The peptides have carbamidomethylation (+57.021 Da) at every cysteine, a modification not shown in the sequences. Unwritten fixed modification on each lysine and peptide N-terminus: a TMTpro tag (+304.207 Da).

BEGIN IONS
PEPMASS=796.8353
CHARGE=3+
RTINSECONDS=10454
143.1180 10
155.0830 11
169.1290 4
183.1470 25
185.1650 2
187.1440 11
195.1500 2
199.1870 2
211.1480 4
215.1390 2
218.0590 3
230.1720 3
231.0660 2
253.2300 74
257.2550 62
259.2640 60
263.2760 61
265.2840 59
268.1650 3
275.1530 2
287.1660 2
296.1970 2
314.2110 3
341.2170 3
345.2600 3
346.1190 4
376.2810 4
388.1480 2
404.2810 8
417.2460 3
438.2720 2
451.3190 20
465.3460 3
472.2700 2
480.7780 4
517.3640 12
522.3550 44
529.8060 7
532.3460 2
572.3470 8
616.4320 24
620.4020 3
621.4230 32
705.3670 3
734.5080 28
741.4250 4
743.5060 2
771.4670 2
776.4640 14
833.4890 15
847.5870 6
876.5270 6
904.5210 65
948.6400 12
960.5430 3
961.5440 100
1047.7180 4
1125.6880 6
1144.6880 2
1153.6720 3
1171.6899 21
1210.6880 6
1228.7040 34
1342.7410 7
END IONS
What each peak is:
mz,ion
451.3190,y1 +K
522.3550,y2 +A
621.4230,y3 +V
734.5080,y4 +L
847.5870,y5 +L
948.6400,y6 +T
1047.7180,y7 +V
404.2810,b1 +V
517.3640,b2 +L
616.4320,b3 +V
776.4640,b4 +C
833.4890,b5 +G
904.5210,b6 +A
961.5440,b7 +G
1171.6899,b9 +PI
1228.7040,b10 +G
1153.6720,b9-18
1210.6880,b10-18
876.5270,a6
155.0830,internal GP
187.1440,internal TL-28
215.1390,internal TL
218.0590,internal CG
268.1650,internal GPI
346.1190,internal CGAG
Match: VLVCGAGPIGIVTLLVAK [very strong]
Monoisotopic mass: 2387.4835 Da
Mass error: +0.2 ppm
Explained intensity: 52%
Backbone bonds with an ion: 16 of 17
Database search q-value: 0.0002
Protein: Sorbitol dehydrogenase (Sord, G3H0S4)
Measured neutral mass: 2387.484 Da
Residues whose order the peaks leave open: P8-I9

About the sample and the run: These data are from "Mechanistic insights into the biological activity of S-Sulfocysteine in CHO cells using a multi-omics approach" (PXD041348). Organism: Cricetulus griseus. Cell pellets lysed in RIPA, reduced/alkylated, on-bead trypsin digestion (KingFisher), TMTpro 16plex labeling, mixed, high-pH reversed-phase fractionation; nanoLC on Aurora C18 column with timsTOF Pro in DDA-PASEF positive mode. Recorded for this sample: run type: fraction series; strain: CHO-K1 GS; material: cells; extract: tryptic peptides, high pH reversed-phase fraction; fraction: fraction 4. Digestion was done with trypsin. The peptides were measured on timsTOF Pro.